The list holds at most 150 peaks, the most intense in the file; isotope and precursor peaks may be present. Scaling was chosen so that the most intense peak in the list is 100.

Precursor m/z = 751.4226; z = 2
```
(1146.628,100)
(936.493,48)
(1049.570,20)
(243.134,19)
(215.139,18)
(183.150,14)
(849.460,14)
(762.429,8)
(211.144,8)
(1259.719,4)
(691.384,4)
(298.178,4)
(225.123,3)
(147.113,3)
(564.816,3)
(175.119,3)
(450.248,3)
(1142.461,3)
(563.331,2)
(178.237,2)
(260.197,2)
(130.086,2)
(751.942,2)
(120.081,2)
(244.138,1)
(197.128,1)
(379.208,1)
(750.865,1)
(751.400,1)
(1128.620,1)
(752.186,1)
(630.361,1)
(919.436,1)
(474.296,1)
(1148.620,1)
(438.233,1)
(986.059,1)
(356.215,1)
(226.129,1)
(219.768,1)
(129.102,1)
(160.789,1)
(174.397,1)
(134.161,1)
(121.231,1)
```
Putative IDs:
1. ELLPLSSAQLAGFR, 0.99
Modifications: none; Molecular formula: C68H112N18O20; Monoisotopic mass: 1500.8300 Da; Precursor error: +0.4 ppm; Share of listed intensity explained: 92%; Backbone bonds with an ion: 11 of 13; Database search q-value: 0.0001; Protein match: Mediator of RNA polymerase II transcription subunit 19 (LOC113504455, A0A7E5WQB6); Protein positions: 128-141; Observed mass: 1500.831 Da; Residues whose order the peaks leave open: E1-L2, G12-F13
Fragment annotation:
- 120.081: F immonium
- 175.119: y1
- 183.150: internal-LP-CO
- 211.144: internal-LP
- 215.139: a2
- 225.123: b2-H2O
- 226.129: b2-H2O isotope
- 243.134: b2
- 244.138: b2 isotope
- 298.178: internal-PLS
- 356.215: b3
- 379.208: y3
- 450.248: y4
- 563.331: y5
- 564.816: y11-H2O^2
- 630.361: y12^2
- 691.384: y6
- 762.429: y7
- 849.460: y8
- 936.493: y9
- 1049.570: y10
- 1128.620: y11-H2O
- 1146.628: y11
- 1259.719: y12

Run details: Species in the dataset: Spodoptera frugiperda and Trichoplusia ni. Sample conditions: strain: High Five; material: cells; extract: tryptic peptides, high pH reversed-phase prefractionated; method: MaxQuant Andromeda peak list, HCD FTMS. The protein sample was treated with trypsin for digestion. Charge deconvolution was applied to those fragments whose charge was readable.